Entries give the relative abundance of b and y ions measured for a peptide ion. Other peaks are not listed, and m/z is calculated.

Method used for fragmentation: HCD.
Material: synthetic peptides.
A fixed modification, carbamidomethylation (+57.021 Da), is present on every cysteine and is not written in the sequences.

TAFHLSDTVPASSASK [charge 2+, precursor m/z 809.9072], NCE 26
147.113	4	y1
173.092	4	b2
234.145	12	y2
305.182	6	y3
320.160	2	b3
392.214	9	y4
457.219	48	b4
479.246	9	y5
535.269	2	b10^2
550.283	2	y6
570.303	53	b5
614.304	2	b12^2
647.336	89	y7
650.331	90	y13^2
657.336	12	b6
723.865	49	y14^2
736.854	1	b15^2
746.404	11	y8
759.383	5	y15^2
772.362	16	b7
847.452	19	y9
873.410	11	b8
962.479	20	y10
972.479	36	b9
1049.511	100	y11
1069.531	1	b10
1140.568	5	b11
1162.595	54	y12
1227.600	3	b12
1299.654	11	y13
1314.632	1	b13
1385.670	4	b14
1446.722	2	y14
1472.702	4	b15

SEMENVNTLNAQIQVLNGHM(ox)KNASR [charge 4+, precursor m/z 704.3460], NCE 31
175.119	18	y1
217.082	100	b2
262.151	5	y2
333.188	9	y3
348.122	15	b3
447.231	14	y4
458.725	10	y8^2
477.165	12	b4
495.265	5	y13^3
515.746	14	y9^2
572.288	36	y10^2
575.326	12	y5
591.208	12	b5
621.822	47	y11^2
637.339	9	y17^3
685.852	76	y12^2
690.276	25	b6
722.361	9	y6
742.394	88	y13^2
806.423	34	y14^2
841.941	47	y15^2
859.420	14	y7
898.963	76	y16^2
905.367	20	b8
916.442	17	y8
955.505	19	y17^2
1006.029	11	y18^2
1030.485	19	y9
1047.008	5	b19^2
1063.050	14	y19^2
1143.569	17	y10
1242.637	6	y11
1370.696	4	y12

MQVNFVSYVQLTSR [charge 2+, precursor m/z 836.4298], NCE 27
175.119	3	y1
260.106	73	b2
262.151	7	y2
359.175	19	b3
363.199	11	y3
473.218	9	b4
476.283	10	y4
604.341	20	y5
620.286	18	b5
703.410	18	y6
719.354	8	b6
806.387	3	b7
866.473	20	y7
953.505	100	y8
1052.573	68	y9
1199.642	34	y10
1313.685	62	y11
1412.753	51	y12

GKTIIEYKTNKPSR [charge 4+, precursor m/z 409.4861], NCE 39
175.119	40	y1
180.106	16	y3^2
186.124	43	b2
262.151	27	y2
287.171	16	b3
301.174	2	y5^2
331.854	1	y8^3
351.698	5	y6^2
359.204	100	y3
400.255	16	b4
415.746	17	y7^2
487.299	13	y4
497.277	14	y8^2
513.340	2	b5
561.799	6	y9^2
601.342	18	y5
618.341	7	y10^2
642.382	1	b6
702.389	41	y6
830.484	10	y7
993.548	7	y8
1122.590	2	y9

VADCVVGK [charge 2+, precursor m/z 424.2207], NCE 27
147.113	23	y1
171.113	55	b2
204.134	23	y2
286.140	6	b3
303.203	18	y3
374.687	4	y7^2
446.170	8	b4
545.239	8	b5
562.302	18	y5
677.329	100	y6
701.329	2	b7
748.366	97	y7

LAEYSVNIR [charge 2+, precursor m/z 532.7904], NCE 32
175.119	11	y1
185.128	78	b2
251.161	1	y4^2
288.203	7	y2
294.677	2	y5^2
314.171	22	b3
376.208	3	y6^2
402.246	28	y3
477.234	1	b4
501.314	20	y4
564.266	1	b5
588.346	82	y5
751.410	90	y6
777.378	1	b7
880.452	100	y7
951.489	50	y8

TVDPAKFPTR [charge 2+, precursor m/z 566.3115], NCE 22
175.119	5	y1
201.123	17	b2
316.150	26	b3
360.214	2	y6^2
373.219	8	y3
408.740	100	y7^2
413.203	1	b4
466.253	80	y8^2
484.240	3	b5
515.788	5	y9^2
520.288	14	y4
612.335	2	b6
648.383	5	y5
719.420	2	y6
759.404	4	b7
816.473	33	y7
931.500	23	y8
957.504	2	b9

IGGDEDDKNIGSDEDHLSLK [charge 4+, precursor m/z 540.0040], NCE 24
147.113	2	y1
171.113	7	b2
228.134	1	b3
260.197	1	y2
299.190	2	y5^2
343.161	1	b4
347.229	2	y3
356.703	1	y6^2
405.207	1	y11^3
415.680	1	b8^2
421.224	2	y7^2
443.221	1	y12^3
460.313	1	y4
472.204	1	b5
472.701	1	b9^2
478.738	1	y8^2
485.919	1	y13^3
522.254	3	y9^2
524.262	9	y14^3
529.243	1	b10^2
550.765	12	y10^2
557.754	1	b11^2
562.604	1	y15^3
566.568	1	b16^3
587.231	2	b6
597.372	1	y5
605.618	3	y16^3
607.307	2	y11^2
633.273	1	b18^3
643.961	3	y17^3
658.784	1	b13^2
662.968	23	y18^3
664.328	3	y12^2
670.968	1	b19^3
681.975	100	y19^3
702.258	1	b7
712.399	1	y6
728.376	1	y13^2
780.818	1	b15^2
785.889	1	y14^2
830.353	1	b8
841.441	1	y7
843.402	1	y15^2
849.348	1	b16^2
907.924	1	y16^2
944.396	1	b9
949.406	1	b18^2
956.468	1	y8
965.437	1	y17^2
1043.500	1	y9
1100.522	2	y10

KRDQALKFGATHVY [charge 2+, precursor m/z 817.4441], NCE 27
182.081	1	y1
281.150	1	y2
285.203	2	b2
400.230	4	b3
418.208	9	y3
519.256	3	y4
528.289	1	b4
558.320	1	b10^2
590.293	1	y5
599.326	2	b5
608.844	2	b11^2
647.315	4	y6
677.373	45	b12^2
712.410	5	b6
726.907	100	b13^2
753.397	2	y13^2
794.383	4	y7
840.505	7	b7
922.478	2	y8
987.573	3	b8
1035.562	1	y9
1044.595	1	b9
1106.599	1	y10
1115.632	3	b10
1216.680	3	b11
1234.658	1	y11
1349.685	1	y12
1353.739	1	b12

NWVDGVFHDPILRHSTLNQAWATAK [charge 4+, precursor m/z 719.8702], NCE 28
147.113	21	y1
218.150	12	y2
301.130	37	b2
319.198	14	y3
390.235	9	y4
400.198	15	b3
576.314	11	y5
603.004	6	y16^3
640.807	7	b11^2
647.351	11	y6
663.343	21	b17^3
664.341	11	y12^2
687.033	12	y18^3
701.357	6	b18^3
736.055	10	y19^3
775.399	11	b13^2
775.410	11	y7
788.085	26	y21^3
798.934	6	y14^2
826.428	58	y22^3
855.476	7	y15^2
859.450	100	y23^3
904.002	64	y16^2
961.516	16	y17^2
1002.537	8	y9
1030.045	11	y18^2
1103.579	14	y19^2
1103.584	14	y10
1115.561	6	b19^2

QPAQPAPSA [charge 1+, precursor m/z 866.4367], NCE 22
274.140	36	y3
425.214	72	b4
442.230	100	y5
593.304	55	b6

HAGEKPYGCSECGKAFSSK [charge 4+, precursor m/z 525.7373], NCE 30
147.113	75	y1
209.103	100	b2
234.145	21	y2
266.125	15	b3
310.661	42	b6^2
321.177	38	y3
362.703	16	y7^2
392.193	18	b7^2
395.167	38	b4
420.704	12	b8^2
442.718	30	y8^2
468.245	28	y4
500.719	12	b9^2
507.240	14	y9^2
521.222	32	b14^3
523.262	43	b5
526.562	45	y14^3
539.282	66	y5
544.235	25	b10^2
544.901	31	b15^3
550.756	15	y10^2
608.756	21	b11^2
631.282	33	y17^3
654.961	32	y18^3
659.282	85	y12^2
717.282	19	b13^2
724.399	36	y7
740.813	49	y13^2
789.340	78	y14^2
816.848	16	b15^2
884.429	26	y8

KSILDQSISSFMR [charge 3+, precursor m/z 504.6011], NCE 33
175.119	35	y1
216.134	4	b2
306.159	6	y2
314.150	2	y5^2
329.218	3	b3
343.198	3	b6^2
386.714	3	b7^2
442.302	7	b4
453.228	13	y3
540.260	20	y4
557.329	10	b5
627.292	100	y5
685.388	9	b6
740.376	9	y6
772.420	21	b7
827.408	7	y7